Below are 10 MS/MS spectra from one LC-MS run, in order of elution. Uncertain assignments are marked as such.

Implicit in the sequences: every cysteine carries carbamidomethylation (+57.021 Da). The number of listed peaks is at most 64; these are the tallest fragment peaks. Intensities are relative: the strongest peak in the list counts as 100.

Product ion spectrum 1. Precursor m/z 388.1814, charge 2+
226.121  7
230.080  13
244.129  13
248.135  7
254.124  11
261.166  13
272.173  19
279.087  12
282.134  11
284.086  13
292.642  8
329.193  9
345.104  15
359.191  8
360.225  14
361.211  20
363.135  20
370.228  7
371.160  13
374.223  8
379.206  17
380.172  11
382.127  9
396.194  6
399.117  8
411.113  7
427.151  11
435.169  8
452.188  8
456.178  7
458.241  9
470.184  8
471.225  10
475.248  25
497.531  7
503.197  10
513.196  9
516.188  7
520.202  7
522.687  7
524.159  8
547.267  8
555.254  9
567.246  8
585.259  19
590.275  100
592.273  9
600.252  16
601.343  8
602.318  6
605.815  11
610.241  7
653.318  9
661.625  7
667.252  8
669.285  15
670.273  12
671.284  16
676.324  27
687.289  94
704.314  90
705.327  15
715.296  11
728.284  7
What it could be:
#1 ANDDVNK: 0.98
Fragment annotation:
360.225	y3
475.248	y4
590.275	y5
704.314	y6
244.129	y2-NH3
687.289	y6-NH3
284.086	b3-NH3
399.117	b4-NH3
345.104	internal NDD

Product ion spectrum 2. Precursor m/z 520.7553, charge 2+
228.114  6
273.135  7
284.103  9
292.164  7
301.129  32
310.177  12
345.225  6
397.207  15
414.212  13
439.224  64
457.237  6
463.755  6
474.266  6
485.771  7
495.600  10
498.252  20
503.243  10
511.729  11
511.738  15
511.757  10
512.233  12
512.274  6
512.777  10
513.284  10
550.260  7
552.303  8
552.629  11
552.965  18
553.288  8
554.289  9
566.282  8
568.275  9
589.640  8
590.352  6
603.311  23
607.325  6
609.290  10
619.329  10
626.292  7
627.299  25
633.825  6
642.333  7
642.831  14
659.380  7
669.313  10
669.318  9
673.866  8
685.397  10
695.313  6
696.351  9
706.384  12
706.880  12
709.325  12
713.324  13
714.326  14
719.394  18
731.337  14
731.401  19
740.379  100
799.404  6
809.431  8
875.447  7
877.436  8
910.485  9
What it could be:
#1 YHLETSYK: 0.99
Fragment annotation:
310.177	y2
397.207	y3
498.252	y4
627.299	y5
740.379	y6
877.436	y7
439.224	y7^2
301.129	b2
414.212	b3
731.337	b6
292.164	y2-H2O
609.290	y5-H2O
626.292	b5-H2O
713.324	b6-H2O
273.135	a2
511.757	p-H2O^2
512.233	p-NH3^2

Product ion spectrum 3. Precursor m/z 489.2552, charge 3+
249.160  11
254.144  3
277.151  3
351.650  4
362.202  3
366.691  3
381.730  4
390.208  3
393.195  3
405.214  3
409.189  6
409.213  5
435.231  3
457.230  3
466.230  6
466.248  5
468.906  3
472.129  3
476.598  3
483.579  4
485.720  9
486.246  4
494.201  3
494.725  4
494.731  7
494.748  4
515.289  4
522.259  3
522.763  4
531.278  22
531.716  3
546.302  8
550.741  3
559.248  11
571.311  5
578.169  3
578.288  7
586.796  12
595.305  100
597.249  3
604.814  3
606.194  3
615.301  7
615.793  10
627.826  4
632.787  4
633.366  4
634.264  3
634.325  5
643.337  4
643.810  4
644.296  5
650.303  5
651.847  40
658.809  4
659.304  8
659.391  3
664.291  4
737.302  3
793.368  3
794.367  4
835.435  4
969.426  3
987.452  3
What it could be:
#1 YLQMIRDENKR: 0.99
Fragment annotation:
546.302	y4
409.213	y6^2
531.278	y8^2
595.305	y9^2
651.847	y10^2
277.151	b2
405.214	b3
644.296	y5-NH3
522.763	y8-NH3^2
586.796	y9-NH3^2
643.337	y10-NH3^2
249.160	a2
483.579	p-NH3^3

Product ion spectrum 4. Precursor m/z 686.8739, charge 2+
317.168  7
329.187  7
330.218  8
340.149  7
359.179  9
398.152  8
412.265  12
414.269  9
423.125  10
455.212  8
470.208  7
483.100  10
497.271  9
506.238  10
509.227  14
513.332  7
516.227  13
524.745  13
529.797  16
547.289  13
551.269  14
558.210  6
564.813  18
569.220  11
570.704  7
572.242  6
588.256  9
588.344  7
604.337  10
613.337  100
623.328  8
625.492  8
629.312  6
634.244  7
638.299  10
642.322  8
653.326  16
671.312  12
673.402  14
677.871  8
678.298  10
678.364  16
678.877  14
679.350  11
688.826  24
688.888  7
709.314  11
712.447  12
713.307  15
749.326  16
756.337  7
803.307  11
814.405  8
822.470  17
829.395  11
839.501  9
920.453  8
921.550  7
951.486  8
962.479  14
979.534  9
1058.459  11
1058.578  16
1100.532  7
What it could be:
#1 FPASMQSIVHKK: 0.90
Fragment annotation:
412.265	y3
839.501	y7
564.813	y10^2
613.337	y11^2
749.326	b7
604.337	y11-H2O^2
516.227	b5-H2O
677.871	p-H2O^2
678.364	p-NH3^2

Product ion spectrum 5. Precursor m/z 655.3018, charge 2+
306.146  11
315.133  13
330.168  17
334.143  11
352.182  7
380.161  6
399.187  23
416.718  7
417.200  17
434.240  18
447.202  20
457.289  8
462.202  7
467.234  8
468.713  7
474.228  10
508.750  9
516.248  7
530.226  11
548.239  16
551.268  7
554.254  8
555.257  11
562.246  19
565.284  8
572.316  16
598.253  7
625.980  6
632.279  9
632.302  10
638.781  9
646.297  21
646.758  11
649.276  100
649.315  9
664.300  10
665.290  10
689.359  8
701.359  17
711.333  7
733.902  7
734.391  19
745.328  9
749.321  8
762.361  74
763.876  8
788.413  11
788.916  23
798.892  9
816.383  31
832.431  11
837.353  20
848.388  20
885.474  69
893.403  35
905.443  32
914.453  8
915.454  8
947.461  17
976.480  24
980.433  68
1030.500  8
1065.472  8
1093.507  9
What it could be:
#1 TDLSMISDENGK: 0.99
Fragment annotation:
562.246	y5
649.276	y6
762.361	y7
893.403	y8
447.202	y8^2
980.433	y9
1093.507	y10
330.168	b3
417.200	b4
548.239	b5
745.328	y7-NH3
399.187	b4-H2O
530.226	b5-H2O
646.297	p-H2O^2

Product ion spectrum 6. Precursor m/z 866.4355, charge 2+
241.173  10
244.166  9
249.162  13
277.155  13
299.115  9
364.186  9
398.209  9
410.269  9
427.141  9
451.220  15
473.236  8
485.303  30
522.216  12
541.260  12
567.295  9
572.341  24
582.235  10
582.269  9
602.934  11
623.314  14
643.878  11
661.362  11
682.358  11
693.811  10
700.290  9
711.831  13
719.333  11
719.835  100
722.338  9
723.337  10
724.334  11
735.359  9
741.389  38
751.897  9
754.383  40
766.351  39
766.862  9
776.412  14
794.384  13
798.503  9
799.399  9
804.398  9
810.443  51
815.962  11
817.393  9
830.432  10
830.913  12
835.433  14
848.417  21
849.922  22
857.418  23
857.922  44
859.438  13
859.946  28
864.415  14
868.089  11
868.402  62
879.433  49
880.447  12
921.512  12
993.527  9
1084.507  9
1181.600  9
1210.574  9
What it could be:
#1 YLSSTSTLIGYHYVQ: 0.90
Fragment annotation:
766.351	y6
879.433	y7
277.155	b2
364.186	b3
451.220	b4
722.338	b7-H2O
249.162	a2
857.418	p-H2O^2
857.922	p-NH3^2

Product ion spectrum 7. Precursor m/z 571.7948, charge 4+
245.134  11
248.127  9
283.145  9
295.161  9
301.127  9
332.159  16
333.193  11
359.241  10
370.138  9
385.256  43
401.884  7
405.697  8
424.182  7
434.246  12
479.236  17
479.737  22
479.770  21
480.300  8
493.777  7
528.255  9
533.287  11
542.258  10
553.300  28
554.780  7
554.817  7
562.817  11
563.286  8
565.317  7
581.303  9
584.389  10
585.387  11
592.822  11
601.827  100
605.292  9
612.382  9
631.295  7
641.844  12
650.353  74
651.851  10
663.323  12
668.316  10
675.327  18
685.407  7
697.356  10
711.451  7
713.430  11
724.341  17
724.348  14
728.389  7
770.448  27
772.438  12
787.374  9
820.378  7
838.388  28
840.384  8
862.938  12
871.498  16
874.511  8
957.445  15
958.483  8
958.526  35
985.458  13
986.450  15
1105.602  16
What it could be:
#1 FYLHYNFPPFSTGEAKPLR: 0.99
Fragment annotation:
385.256	y3
584.389	y5
713.430	y6
770.448	y7
871.498	y8
958.526	y9
479.770	y9^2
1105.602	y10
553.300	y10^2
601.827	y11^2
650.353	y12^2
724.348	b5
838.388	b6
985.458	b7
592.822	y11-H2O^2
641.844	y12-NH3^2
820.378	b6-H2O
283.145	a2
301.127	internal HY
332.159	internal PFS
528.255	internal LHYN

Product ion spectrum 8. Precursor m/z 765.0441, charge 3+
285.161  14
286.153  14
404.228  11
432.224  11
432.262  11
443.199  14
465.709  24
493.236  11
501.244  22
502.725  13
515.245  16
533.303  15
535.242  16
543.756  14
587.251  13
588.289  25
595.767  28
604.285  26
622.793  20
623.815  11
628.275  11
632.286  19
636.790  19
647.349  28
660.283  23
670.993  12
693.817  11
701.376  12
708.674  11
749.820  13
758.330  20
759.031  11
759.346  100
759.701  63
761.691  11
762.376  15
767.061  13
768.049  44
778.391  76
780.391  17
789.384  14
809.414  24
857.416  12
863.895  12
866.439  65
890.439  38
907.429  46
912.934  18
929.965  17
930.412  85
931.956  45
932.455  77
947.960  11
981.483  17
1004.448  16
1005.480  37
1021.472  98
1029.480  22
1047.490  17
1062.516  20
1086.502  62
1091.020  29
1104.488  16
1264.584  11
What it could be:
#1 VAIDAVNETIVM[+15.9949]NVVHM[+15.9949]DYK: 0.60
Fragment annotation:
907.429	y7
1021.472	y8
947.960	y16^2
1005.480	y17^2
1004.448	y8-NH3
502.725	y8-NH3^2
759.031	p-H2O^3
Probably mixed in: YIDHMVGNVGWNEMNTWVK [z=3] - y3 432.262, y5 647.349, b5 660.283, b6 759.346, y6 778.391, b8 930.412, b9 1029.480, b10 1086.502, y10 1264.584

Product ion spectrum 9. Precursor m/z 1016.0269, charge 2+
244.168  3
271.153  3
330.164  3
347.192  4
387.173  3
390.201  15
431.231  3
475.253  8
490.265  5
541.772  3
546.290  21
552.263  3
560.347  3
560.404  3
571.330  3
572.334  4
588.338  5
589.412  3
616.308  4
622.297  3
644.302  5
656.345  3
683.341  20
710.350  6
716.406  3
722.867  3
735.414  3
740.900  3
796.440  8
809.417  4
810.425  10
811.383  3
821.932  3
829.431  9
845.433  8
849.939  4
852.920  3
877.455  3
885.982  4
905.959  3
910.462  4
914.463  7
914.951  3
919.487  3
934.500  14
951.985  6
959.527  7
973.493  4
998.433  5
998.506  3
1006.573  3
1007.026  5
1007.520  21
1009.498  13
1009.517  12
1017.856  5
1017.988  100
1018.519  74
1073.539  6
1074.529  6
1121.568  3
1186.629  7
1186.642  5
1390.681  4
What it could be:
#1 YPITIQELYNIHGVGEGK: 0.50
#2 YPITLQELYNIHGVGEGK: 0.50
Fragment annotation, assuming the first:
390.201	y4
546.290	y6
683.341	y7
796.440	y8
910.462	y9
1073.539	y10
1186.629	y11
829.431	y15^2
885.982	y16^2
934.500	y17^2
475.253	b4
588.338	b5
716.406	b6
845.433	b7
1121.568	b9
849.939	b15^2
914.463	b16^2
877.455	y16-NH3^2
905.959	b16-NH3^2
560.347	a5
1007.026	p-H2O^2
1007.520	p-NH3^2

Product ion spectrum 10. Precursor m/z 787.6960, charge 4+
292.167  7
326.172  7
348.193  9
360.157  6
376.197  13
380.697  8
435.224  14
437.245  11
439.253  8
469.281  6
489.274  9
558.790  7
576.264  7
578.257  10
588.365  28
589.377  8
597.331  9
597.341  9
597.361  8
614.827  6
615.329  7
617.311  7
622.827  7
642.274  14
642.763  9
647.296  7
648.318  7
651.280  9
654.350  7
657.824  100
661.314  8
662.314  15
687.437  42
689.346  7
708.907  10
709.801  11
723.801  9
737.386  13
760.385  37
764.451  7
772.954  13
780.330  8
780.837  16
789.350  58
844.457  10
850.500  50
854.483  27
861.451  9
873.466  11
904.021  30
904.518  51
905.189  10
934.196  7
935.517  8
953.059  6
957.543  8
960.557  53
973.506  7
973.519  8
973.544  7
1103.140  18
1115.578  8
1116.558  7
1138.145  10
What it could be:
#1 IAYSPEVIAGNIIVYKPIENLYVSLLQK: 0.99
Fragment annotation:
588.365	y5
687.437	y6
850.500	y7
708.907	y12^2
772.954	y13^2
854.483	y14^2
904.021	y15^2
960.557	y16^2
1138.145	y20^2
905.189	y24^3
934.196	y25^3
348.193	b3
435.224	b4
661.314	b6
760.385	b7
873.466	b8
1115.578	b11
764.451	y13-NH3^2
326.172	internal PEV
439.253	internal PEVI
904.518	y15^2 M+1

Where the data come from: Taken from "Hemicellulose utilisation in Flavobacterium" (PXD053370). Origin (species): Flavobacterium sp. F52. Whole-cell proteomics of Flavobacterium strains grown on xyloglucan versus glucose as sole carbon source to identify the machinery for xyloglucan utilisation. Triplicate cultures were compared by label-free quantification, revealing an induced polysaccharide utilisation locus (XyGUL). Digestion of the proteins employed trypsin. Instrument | Orbitrap Fusion.